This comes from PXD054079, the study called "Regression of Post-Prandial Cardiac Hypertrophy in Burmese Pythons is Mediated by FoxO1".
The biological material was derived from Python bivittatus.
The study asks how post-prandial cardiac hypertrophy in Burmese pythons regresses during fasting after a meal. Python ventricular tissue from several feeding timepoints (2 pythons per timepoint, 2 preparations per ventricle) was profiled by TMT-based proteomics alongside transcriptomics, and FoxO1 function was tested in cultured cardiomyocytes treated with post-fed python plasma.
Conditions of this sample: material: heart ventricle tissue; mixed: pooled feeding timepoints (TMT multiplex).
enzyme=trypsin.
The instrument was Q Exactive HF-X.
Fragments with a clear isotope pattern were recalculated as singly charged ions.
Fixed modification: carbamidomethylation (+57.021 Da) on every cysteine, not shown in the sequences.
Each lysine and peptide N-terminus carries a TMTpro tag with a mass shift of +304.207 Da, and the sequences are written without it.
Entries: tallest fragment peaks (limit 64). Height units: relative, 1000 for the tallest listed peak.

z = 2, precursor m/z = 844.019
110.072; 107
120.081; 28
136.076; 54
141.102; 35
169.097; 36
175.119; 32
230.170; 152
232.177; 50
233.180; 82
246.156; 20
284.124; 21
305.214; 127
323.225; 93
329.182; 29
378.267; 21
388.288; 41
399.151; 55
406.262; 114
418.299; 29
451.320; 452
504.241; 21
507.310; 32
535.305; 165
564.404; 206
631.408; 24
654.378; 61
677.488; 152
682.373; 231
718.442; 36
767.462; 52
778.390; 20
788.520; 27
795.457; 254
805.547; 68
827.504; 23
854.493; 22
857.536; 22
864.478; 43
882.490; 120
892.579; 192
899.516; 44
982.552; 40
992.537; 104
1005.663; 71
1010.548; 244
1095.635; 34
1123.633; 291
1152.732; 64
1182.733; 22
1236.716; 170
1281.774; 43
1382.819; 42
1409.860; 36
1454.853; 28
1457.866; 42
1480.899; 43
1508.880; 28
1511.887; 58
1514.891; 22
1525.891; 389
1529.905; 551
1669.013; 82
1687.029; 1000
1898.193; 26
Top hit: TEFLSQLIK
Estimated probability: 99%
Formula: C66[13C]14H133N13[15N]4O21 | Matched intensity: 65% | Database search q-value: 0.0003 | Neutral mass: 1686.023 Da | Stretches of unproven order: none
Peak labels: 1687.029 (precursor), 451.320 (y1), 1123.633 (b7), 795.457 (b4), 1010.548 (b6), 682.373 (b3), 564.404 (y2), 892.579 (y5), 1236.716 (b8), 535.305 (b2), 677.488 (y3), 305.214 (cleaved tag), 882.490 (b5), 406.262 (b1), 992.537 (b6-H2O), 1005.663 (y6), 805.547 (y4), 1152.732 (y7), 654.378 (a3), 767.462 (a4), 864.478 (b5-H2O), 1281.774 (y8), 982.552 (a6), 1095.635 (a7), 507.310 (a2), 329.182 (internal-LSQ), 120.081 (immonium F), 788.520 (y4-NH3), 854.493 (a5), 378.267 (a1)